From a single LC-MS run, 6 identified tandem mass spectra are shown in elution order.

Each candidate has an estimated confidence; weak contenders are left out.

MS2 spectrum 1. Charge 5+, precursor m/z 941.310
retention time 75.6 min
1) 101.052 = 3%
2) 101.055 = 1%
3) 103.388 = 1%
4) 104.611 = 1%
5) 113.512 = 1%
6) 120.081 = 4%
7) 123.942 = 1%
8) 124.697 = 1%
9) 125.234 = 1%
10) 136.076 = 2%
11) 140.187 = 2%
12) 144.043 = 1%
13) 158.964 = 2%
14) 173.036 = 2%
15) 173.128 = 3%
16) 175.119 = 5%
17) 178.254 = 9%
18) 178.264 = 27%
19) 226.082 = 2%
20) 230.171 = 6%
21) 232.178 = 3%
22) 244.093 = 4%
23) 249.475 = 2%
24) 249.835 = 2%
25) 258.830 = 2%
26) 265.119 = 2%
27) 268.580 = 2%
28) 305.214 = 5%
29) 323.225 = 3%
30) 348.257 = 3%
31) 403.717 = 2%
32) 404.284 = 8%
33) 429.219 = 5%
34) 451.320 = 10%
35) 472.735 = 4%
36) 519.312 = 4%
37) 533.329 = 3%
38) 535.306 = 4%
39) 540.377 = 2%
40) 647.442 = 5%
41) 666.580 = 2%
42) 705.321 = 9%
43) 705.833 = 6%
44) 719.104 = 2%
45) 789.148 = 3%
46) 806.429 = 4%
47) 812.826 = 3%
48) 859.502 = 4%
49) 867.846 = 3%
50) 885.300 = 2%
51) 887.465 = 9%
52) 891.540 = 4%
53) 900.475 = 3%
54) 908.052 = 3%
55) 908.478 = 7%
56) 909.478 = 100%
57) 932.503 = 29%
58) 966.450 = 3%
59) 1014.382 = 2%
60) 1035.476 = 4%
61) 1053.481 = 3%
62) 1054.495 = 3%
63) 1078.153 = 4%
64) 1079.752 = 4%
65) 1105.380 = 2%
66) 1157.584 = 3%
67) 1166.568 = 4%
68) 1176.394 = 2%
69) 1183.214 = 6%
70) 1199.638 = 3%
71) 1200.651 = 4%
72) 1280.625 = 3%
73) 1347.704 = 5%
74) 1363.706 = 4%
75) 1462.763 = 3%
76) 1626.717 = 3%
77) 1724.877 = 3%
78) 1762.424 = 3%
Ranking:
1. [+304.2071]-VEGDTC[+57.0215]SLNEFSITGSTYAPIGEVQK[+304.2071]DDK[+304.2071]PVK[+304.2071] picked at isotope +1 [fairly high]
Fragment assignments: y1 451.320, y3 647.442, y4 1079.752, y4^2+ 540.377, y11^2+ 1078.153, y11^3+ 719.104, y13^2+ 1183.214, y13^3+ 789.148, y14^3+ 812.826, b1 404.284, b2 533.329, b5 806.429, b6 966.450, b7 1053.481, b8 1166.568, b9 1280.625, b7-18 1035.476, b12-17 1626.717, imm F 120.081, imm Y 136.076, whole tag 305.214

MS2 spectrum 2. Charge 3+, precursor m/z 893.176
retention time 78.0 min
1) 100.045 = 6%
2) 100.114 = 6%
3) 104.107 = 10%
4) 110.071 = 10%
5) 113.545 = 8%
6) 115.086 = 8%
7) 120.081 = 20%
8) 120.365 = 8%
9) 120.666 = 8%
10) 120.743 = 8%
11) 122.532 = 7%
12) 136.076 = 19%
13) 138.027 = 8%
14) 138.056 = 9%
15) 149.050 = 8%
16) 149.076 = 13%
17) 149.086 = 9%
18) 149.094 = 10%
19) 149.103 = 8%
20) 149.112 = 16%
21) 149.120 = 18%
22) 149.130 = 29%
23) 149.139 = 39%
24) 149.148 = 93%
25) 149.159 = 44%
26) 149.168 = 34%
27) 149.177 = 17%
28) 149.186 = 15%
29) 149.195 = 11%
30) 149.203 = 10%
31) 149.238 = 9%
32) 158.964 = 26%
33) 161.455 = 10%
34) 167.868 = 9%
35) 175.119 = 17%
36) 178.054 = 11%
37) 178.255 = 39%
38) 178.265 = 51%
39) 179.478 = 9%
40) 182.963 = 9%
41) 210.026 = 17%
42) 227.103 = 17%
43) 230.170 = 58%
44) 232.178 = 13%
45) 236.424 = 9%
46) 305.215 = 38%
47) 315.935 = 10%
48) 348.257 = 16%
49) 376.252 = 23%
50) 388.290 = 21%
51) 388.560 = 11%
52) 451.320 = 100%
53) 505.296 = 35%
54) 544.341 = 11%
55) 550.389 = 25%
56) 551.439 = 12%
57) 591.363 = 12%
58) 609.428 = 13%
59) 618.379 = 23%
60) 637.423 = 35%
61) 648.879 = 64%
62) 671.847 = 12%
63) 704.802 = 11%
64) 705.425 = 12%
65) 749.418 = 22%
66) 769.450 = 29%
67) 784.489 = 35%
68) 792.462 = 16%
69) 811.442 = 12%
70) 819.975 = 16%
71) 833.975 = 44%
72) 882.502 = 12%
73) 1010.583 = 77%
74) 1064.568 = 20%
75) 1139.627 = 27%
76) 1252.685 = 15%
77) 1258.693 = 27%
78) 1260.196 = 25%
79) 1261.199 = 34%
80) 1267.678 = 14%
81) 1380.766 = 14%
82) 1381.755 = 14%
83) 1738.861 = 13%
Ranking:
1. [+304.2071]-AEIMK[+304.2071]DLQEPEFSVK[+304.2071] picked at isotope +1 [high]
Fragment assignments: y1 451.320, y2 550.389, y3 637.423, y4 784.489, y6 1010.583, y7 1139.627, y8 1267.678, y9 1380.766, b1 376.252, b2 505.296, b3 618.379, b4 749.418, b5^2+ 591.363, b6^2+ 648.879, b7^2+ 705.425, b8^2+ 769.450, b9^2+ 833.975, b10^2+ 882.502, a1 348.257, int. IMK[+304.2071]D 792.462, imm F 120.081, whole tag 305.215

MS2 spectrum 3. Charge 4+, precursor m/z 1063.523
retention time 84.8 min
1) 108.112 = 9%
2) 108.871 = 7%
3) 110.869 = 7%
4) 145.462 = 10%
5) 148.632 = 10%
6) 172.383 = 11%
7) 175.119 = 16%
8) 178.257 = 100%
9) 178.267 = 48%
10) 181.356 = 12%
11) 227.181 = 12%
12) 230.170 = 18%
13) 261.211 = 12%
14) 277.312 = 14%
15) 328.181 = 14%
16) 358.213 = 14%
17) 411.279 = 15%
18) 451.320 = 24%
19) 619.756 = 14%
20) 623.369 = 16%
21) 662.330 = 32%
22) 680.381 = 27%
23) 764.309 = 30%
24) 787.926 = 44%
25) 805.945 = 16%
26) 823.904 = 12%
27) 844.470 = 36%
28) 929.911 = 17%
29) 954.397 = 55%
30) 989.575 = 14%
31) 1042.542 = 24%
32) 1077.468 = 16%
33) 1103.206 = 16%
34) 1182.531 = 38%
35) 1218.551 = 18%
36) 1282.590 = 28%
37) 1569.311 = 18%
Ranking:
1. [+304.2071]-ARDETAALLNSAGLGAAPLFVPPADC[+57.0215]SSSDRC[+57.0215]EELER picked at isotope +1 [fairly high]
Fragment assignments: y1 175.119, y12^2+ 764.309, y16^2+ 954.397, y18^2+ 1077.468, y20^2+ 1182.531, b9^2+ 623.369, b10^2+ 680.381, b13^2+ 787.926, b14^2+ 844.470, int. PLF 358.213

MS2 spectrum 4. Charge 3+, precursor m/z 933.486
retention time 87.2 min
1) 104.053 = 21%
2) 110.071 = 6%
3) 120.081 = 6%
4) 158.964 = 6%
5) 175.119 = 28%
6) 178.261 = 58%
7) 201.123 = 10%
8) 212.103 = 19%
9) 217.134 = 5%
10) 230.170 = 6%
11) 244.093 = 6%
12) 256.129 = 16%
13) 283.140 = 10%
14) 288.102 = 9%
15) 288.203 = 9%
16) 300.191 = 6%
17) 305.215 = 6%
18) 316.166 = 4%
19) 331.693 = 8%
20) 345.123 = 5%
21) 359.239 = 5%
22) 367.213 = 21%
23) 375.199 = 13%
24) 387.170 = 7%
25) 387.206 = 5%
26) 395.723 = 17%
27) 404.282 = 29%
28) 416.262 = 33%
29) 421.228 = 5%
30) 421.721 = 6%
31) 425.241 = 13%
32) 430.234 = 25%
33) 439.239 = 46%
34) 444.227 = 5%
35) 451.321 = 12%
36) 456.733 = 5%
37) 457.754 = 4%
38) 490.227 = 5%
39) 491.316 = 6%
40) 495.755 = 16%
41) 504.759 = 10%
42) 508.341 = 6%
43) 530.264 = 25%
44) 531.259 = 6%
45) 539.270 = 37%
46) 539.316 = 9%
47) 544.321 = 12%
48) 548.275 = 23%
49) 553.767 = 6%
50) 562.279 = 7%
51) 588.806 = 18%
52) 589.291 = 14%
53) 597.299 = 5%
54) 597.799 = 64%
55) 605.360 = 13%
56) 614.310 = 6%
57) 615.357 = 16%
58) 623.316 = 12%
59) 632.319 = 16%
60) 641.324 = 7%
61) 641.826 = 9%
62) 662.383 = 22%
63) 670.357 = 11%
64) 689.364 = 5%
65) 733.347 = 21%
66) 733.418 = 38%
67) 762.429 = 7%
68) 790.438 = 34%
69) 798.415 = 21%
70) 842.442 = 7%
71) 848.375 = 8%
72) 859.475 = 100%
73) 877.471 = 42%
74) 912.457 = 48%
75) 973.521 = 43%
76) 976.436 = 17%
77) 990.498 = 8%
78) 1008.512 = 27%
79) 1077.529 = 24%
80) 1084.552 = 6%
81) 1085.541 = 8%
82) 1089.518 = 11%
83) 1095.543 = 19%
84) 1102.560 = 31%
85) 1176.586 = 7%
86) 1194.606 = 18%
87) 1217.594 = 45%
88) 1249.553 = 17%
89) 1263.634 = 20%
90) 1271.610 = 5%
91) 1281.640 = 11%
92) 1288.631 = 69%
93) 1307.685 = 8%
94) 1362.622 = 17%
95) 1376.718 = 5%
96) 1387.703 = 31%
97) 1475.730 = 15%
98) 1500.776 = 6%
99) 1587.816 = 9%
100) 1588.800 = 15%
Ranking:
1. [+304.2071]-VSNGAGSM[+15.9949]SVSLVADENPFAQGALR picked at isotope +1 [fairly high]
Fragment assignments: y1 175.119, y2 288.203, y3 359.239, y4 416.262, y5 544.321, y6 615.357, y7 762.429, y8 859.475, y9 973.521, y10 1102.560, y11 1217.594, y12 1288.631, y13 1387.703, y14 1500.776, y15 1587.816, b1 404.282, b2 491.316, b3 605.360, b4 662.383, b5 733.418, b6 790.438, b7 877.471, y10-18 1084.552, y10-17 1085.541, y12-17 1271.610, int. SL 201.123, int. NP 212.103, int. EN 244.093, int. VSL 300.191, int. PFA 316.166, int. PFAQ 444.227, imm M 104.053, imm F 120.081, whole tag 305.215

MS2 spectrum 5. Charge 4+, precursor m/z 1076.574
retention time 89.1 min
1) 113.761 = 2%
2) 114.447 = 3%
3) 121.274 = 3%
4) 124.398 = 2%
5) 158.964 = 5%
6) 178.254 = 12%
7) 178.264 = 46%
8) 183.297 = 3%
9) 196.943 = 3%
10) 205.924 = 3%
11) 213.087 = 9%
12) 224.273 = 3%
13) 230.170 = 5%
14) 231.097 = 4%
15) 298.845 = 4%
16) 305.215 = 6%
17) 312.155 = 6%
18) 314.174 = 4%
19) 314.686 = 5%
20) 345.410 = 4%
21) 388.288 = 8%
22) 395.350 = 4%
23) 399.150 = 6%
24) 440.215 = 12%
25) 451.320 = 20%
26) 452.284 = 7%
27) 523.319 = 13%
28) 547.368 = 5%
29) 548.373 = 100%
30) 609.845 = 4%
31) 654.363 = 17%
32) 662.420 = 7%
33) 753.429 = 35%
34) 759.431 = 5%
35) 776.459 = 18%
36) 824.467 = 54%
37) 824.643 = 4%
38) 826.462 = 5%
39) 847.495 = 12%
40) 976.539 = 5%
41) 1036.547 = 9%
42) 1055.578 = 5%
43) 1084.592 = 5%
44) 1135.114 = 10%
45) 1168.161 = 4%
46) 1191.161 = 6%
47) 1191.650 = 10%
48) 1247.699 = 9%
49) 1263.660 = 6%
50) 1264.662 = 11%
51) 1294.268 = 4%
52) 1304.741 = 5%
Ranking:
1. [+304.2071]-FAMVAPDVQIEDGK[+304.2071]GTILISSEEGETEANNPK[+304.2071] picked at isotope +1 [fairly high]
2. [+304.2071]-FAMVAPDVQ[+0.9840]IEDGK[+304.2071]GTILISSEEGETEANNPK[+304.2071] [very low]
Fragment assignments for the leading candidate: y1 451.320, y2 548.373, y3 662.420, y4 776.459, y5 847.495, y6 976.539, b1 452.284, b2 523.319, b3 654.363, b4 753.429, b5 824.467, b7 1036.547, b14^2+ 1055.578, b17^2+ 1191.161, b18^2+ 1247.699, y4-17 759.431, int. PD 213.087, int. ET 231.097, int. PDV 312.155, int. PDVQ 440.215, whole tag 305.215

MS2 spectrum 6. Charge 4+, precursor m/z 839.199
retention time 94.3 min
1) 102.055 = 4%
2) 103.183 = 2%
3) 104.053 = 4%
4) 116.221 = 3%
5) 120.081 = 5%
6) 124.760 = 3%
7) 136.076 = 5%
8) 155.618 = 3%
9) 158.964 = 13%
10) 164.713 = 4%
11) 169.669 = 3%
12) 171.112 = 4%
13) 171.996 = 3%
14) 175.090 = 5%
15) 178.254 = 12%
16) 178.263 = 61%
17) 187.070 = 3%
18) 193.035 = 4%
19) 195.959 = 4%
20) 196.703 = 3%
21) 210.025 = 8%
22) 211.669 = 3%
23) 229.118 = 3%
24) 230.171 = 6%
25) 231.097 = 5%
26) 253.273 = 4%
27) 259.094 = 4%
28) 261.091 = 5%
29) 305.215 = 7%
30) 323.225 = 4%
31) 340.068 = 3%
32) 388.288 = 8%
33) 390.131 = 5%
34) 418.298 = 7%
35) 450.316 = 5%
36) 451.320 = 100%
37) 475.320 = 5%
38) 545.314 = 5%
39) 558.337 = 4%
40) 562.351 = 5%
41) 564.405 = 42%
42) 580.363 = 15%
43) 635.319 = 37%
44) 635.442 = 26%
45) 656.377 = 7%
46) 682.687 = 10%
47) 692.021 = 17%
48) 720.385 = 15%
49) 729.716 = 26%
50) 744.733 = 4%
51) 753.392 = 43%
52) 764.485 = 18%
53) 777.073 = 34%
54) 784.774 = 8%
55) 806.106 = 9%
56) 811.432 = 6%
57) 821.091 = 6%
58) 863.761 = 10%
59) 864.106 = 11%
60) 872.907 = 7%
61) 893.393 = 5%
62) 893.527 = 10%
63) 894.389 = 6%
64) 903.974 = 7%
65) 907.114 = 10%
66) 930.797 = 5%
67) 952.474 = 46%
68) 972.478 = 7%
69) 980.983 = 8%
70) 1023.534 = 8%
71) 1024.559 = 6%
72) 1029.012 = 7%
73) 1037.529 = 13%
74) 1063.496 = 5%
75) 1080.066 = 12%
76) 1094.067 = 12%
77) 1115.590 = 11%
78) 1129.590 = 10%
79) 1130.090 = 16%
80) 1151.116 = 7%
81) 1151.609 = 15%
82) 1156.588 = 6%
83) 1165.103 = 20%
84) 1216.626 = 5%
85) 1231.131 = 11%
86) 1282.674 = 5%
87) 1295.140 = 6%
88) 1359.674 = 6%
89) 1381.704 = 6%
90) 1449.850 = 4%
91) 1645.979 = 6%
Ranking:
1. [+304.2071]-RPEC[+57.0215]FGPALRGEGGN[+0.9840]GLLAAMEEAIK[+304.2071] picked at isotope +1 [fairly high]
Fragment assignments: y1 451.320, y2 564.405, y3 635.442, y4 764.485, y5 893.527, y6 1024.559, b15^2+ 952.474, b15^3+ 635.319, b16^2+ 980.983, b17^2+ 1037.529, b17^3+ 692.021, b18^2+ 1094.067, b18^3+ 729.716, b19^2+ 1129.590, b19^3+ 753.392, b20^2+ 1165.103, b20^3+ 777.073, b22^2+ 1295.140, b22^3+ 863.761, b23^2+ 1359.674, b16-17^2+ 972.478, b17-17^2+ 1029.012, b20-17^2+ 1156.588, int. GL 171.112, int. GE 187.070, int. EE-28 231.097, int. EE 259.094, int. ME 261.091, int. MEE 390.131, imm E 102.055, imm M 104.053, imm F 120.081, whole tag 305.215, b19^2+ iso1 1130.090

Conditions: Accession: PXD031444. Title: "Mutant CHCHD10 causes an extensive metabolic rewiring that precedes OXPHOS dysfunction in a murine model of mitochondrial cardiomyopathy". organism=Mus musculus. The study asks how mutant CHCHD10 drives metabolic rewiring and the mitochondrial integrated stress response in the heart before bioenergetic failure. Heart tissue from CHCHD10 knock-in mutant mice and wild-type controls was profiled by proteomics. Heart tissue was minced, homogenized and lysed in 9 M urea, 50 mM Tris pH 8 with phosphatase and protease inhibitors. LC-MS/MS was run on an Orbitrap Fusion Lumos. Experimental condition: material: heart. The proteins underwent trypsin digestion. Mass spectrometer: Orbitrap Fusion Lumos. Fragmentation method: HCD.